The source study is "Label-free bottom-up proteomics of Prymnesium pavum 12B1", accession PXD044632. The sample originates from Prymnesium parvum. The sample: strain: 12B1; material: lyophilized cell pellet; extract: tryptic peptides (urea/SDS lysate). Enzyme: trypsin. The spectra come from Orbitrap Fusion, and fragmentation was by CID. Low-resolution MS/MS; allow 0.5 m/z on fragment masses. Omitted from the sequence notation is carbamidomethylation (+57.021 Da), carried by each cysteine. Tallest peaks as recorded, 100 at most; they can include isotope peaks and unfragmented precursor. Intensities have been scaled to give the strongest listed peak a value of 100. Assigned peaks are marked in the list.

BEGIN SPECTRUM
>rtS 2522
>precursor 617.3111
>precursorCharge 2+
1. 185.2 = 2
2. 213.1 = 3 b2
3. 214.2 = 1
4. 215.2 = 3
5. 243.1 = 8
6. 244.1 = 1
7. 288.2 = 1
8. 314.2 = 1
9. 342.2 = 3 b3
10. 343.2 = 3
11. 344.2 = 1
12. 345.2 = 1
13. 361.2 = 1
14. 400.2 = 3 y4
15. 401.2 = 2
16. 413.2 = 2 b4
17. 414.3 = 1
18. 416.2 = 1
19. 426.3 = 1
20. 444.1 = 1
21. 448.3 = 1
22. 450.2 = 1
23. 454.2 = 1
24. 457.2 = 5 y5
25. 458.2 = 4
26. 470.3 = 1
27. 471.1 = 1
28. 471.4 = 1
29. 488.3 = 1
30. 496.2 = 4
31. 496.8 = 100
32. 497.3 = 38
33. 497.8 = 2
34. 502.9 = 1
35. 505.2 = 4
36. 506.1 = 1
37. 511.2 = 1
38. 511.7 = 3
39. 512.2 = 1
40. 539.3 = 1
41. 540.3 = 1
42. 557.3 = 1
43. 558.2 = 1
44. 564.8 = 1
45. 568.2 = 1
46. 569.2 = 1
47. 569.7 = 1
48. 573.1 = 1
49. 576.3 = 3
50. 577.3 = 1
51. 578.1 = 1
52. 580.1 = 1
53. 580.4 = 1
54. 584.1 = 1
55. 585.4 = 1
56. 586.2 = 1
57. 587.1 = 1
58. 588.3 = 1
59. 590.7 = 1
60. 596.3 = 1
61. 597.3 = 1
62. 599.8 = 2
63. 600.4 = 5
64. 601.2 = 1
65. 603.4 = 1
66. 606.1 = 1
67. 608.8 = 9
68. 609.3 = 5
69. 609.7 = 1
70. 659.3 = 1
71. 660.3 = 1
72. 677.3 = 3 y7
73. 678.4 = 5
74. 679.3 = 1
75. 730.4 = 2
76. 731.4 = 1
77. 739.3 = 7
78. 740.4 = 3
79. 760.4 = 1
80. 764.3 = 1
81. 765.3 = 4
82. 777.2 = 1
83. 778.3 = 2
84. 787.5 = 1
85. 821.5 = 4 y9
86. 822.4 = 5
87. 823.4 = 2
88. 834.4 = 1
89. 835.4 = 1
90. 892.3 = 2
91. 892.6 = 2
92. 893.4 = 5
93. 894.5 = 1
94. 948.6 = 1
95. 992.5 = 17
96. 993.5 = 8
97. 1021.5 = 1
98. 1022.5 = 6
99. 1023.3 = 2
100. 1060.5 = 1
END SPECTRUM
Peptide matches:
1. VLEAGSGYGGPAR (confidence 0.90)
Mass error: -5.9 ppm; Share of listed intensity explained: 7%; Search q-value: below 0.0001; From protein: phosphoethanolamine N-methyltransferase (AB1Y20_013887, A0AB34IHN0); Organism: Prymnesium parvum; Residues whose order the peaks leave open: V1-L2, G5-S6, G7-Y8, G10-R13